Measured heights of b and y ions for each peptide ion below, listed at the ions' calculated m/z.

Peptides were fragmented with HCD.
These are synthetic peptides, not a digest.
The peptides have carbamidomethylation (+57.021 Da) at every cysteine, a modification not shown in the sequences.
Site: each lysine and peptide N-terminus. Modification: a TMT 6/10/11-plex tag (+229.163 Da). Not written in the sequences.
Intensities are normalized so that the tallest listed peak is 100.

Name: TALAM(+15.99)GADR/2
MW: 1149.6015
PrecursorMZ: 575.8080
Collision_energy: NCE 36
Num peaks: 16
175.12 100 y1+
290.15 3 y2+
331.22 22 b1+
361.18 3 y3+
402.26 26 b2+
418.20 14 y4+
515.34 37 b3+
565.24 1 y5+
586.38 46 b4+
636.28 4 y6+
733.41 5 b5+
749.36 3 y7+
790.43 6 b6+
820.40 4 y8+
861.47 4 b7+
976.50 11 b8+

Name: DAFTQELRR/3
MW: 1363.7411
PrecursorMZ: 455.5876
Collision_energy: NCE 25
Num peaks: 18
175.12 62 y1+
222.66 100 y3++
287.18 7 y4++
331.22 5 y2+
345.20 22 b1+
351.21 9 y5++
401.73 6 y6++
416.23 39 b2+
444.30 7 y3+
475.26 4 y7++
510.78 52 y8++
563.30 67 b3+
573.35 15 y4+
595.82 96 b8++
664.35 27 b4+
701.41 5 y5+
792.41 13 b5+
921.45 41 b6+

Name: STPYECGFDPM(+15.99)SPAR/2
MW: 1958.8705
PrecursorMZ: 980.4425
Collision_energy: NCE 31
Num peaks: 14
175.12 2 y1+
317.20 8 b1+
343.21 5 y3+
418.25 20 b2+
430.24 2 y4+
674.33 84 y6+
678.37 2 b4+
771.82 2 y13++
807.41 10 b5+
967.44 2 b6+
1153.48 2 y10+
1171.53 4 b8+
1286.56 100 b9+
1542.64 9 y13+

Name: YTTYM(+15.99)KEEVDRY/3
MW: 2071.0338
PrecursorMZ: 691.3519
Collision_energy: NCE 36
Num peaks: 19
182.08 6 y1+
338.18 100 y2+
393.23 38 b1+
453.21 7 y3+
494.28 25 b2+
552.28 24 y4+
584.31 14 y7++
595.33 41 b3+
631.85 7 b6++
681.32 23 y5+
696.37 8 b7++
739.36 3 y9++
758.39 32 b4+
760.89 12 b8++
789.89 3 y10++
810.36 11 y6+
840.41 6 y11++
867.94 11 b10++
1167.62 3 y7+